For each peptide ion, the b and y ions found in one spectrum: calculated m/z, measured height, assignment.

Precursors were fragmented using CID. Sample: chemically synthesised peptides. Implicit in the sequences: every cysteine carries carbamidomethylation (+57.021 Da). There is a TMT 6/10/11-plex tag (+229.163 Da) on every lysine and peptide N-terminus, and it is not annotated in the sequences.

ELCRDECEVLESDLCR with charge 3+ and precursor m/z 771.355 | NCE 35
335.150	3	y2
359.213	10	b1
394.718	5	b4++
448.234	79	y3
452.231	30	b5++
472.297	7	b2
516.753	21	b6++
563.261	4	y4
596.768	10	b7++
632.328	10	b3
640.784	1	y10++
650.293	40	y5
661.289	75	b8++
705.305	3	y11++
710.824	40	b9++
762.819	4	y12++
779.335	16	y6
788.429	1	b4
831.887	36	b11++
840.869	3	y13++
875.403	10	b12++
892.419	32	y7
903.456	8	b5
920.885	5	y14++
932.916	100	b13++
977.427	21	y15++
989.458	10	b14++
991.488	23	y8
1032.498	5	b6
1069.474	14	b15++
1120.530	4	y9
1280.561	12	y10
1321.571	3	b8
1409.604	10	y11
1420.640	4	b9
1524.630	3	y12

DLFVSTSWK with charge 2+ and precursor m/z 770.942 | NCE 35
345.197	49	b1
375.721	1	y4++
376.276	30	y1
458.281	37	b2
542.305	1	y7++
562.355	25	y2
598.847	1	y8++
605.350	100	b3
649.387	31	y3
704.418	63	b4
750.435	30	y4
791.450	20	b5
837.467	84	y5
892.498	13	b6
936.535	66	y6
979.530	15	b7
1083.604	38	y7
1165.609	9	b8
1196.688	31	y8

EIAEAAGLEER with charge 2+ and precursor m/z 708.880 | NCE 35
304.162	75	y2
337.677	2	y6++
359.213	85	b1
373.196	3	y7++
433.204	3	y3
472.297	55	b2
473.235	15	y9++
529.777	5	y10++
543.334	47	b3
546.288	8	y4
603.310	26	y5
672.377	100	b4
674.347	34	y6
743.414	48	b5
745.384	99	y7
814.451	62	b6
871.472	72	b7
874.427	32	y8
945.464	82	y9
984.556	82	b8
1058.548	64	y10
1113.599	88	b9
1242.641	39	b10